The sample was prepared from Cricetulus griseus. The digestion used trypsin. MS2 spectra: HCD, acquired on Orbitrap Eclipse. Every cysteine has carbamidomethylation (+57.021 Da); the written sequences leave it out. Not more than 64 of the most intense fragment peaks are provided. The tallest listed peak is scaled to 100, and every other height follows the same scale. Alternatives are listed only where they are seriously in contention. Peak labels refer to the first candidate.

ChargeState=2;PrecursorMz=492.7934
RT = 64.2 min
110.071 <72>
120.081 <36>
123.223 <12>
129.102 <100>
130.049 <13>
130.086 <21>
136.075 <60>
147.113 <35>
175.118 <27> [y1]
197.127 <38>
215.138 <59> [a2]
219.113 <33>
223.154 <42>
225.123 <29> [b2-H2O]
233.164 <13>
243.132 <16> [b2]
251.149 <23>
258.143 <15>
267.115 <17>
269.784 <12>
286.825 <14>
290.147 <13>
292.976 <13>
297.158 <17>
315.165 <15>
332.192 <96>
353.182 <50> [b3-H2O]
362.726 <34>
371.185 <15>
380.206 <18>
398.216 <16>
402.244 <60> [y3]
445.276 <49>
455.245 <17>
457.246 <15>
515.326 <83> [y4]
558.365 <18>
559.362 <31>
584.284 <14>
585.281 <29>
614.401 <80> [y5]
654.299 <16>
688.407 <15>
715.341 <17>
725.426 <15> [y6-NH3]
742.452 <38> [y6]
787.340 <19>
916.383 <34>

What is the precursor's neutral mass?
M = (m/z − 1.00728) × 2 = 983.572 Da.

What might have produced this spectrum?
ELQVILNR 0.99
Probable co-eluting peptide: HIFGESDELIGQK (3+), giving 147.113 -> y1 | 251.149 -> b2 | 332.192 -> y3 | 398.216 -> b3 | 445.276 -> y4 | 584.284 -> b5